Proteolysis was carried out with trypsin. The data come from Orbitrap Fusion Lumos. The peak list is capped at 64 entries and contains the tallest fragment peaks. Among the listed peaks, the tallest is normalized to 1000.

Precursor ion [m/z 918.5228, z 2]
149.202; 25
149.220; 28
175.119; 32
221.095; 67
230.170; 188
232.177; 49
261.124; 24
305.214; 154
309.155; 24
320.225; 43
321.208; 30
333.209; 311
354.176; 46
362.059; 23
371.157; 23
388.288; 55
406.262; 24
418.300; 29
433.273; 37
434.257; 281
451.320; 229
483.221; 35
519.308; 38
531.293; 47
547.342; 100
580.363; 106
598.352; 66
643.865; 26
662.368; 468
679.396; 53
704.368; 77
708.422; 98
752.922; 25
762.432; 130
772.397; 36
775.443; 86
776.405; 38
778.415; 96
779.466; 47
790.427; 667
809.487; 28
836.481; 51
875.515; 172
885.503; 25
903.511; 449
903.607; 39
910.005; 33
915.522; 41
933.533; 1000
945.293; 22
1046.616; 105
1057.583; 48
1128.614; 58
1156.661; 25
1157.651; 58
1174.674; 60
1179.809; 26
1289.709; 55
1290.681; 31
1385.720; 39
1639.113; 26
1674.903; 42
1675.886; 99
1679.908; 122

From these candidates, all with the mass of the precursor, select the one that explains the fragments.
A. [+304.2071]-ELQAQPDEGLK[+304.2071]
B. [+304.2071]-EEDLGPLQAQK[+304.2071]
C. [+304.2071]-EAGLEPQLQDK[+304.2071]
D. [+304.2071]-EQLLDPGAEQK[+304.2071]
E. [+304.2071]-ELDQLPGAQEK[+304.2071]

Option: E; peptide: [+304.2071]-ELDQLPGAQEK[+304.2071]. A count of matched b and y ions gives 5 for A, 3 for B, 3 for C, 10 for D and 17 for E.

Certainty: firm, 99%
Ion assignments:
* 305.21 = intact tag
* 354.18 = int PGAQ
* 406.26 = a1
* 434.26 = b1
* 451.32 = y1
* 483.22 = int PGAQE
* 547.34 = b2
* 580.36 = y2
* 662.37 = b3
* 708.42 = y3
* 762.43 = y4-NH3
* 779.47 = y4
* 790.43 = b4
* 836.48 = y5
* 875.52 = a5
* 885.50 = b5-H2O
* 903.51 = b5
* 910.01 = precursor-NH3^2
* 915.52 = y6-H2O
* 933.53 = y6
* 1046.62 = y7
* 1057.58 = b7
* 1128.61 = b8
* 1156.66 = y8-H2O
* 1157.65 = y8-NH3
* 1174.67 = y8
* 1289.71 = y9
* 1385.72 = b10